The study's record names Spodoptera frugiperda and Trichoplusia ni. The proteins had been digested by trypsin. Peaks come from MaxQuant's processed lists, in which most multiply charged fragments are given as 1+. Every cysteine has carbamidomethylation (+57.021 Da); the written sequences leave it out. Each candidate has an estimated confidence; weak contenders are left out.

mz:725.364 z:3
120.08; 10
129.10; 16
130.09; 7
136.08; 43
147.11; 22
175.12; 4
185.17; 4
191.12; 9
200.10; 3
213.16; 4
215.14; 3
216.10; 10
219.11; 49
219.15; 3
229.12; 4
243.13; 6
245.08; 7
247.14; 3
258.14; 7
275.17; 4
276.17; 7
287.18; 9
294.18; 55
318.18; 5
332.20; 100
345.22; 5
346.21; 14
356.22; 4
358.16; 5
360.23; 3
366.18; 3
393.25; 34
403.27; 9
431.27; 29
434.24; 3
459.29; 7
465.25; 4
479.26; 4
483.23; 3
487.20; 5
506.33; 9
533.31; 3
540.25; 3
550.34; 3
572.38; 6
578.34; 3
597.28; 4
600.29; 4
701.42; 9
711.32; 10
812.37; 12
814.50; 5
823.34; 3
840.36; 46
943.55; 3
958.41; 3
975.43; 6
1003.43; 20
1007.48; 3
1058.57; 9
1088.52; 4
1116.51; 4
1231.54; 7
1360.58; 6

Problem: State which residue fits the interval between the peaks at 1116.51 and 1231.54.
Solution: The gap comes to 115.03. The residue that fits is aspartate (D), residue mass 115.03.

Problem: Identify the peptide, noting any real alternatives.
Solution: RYYGGNEYIDEIELLAQK, 99%

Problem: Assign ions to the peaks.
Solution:
* 129.10 = y1-H2O
* 130.09 = y1-NH3
* 136.08 = imm. Y
* 147.11 = y1
* 258.14 = y2-NH3
* 275.17 = y2
* 346.21 = y3
* 356.22 = int(IEL)
* 358.16 = int(IDE)
* 459.29 = y4
* 483.23 = b3
* 487.20 = int(DEIE)
* 540.25 = b4
* 572.38 = y5
* 597.28 = b5
* 701.42 = y6
* 711.32 = b6
* 812.37 = a7
* 814.50 = y7
* 823.34 = b7-NH3
* 840.36 = b7
* 943.55 = y8
* 975.43 = a8
* 1003.43 = b8
* 1058.57 = y9
* 1088.52 = a9
* 1116.51 = b9
* 1231.54 = b10
* 1360.58 = b11

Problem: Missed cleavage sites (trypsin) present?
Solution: 1, located after R1.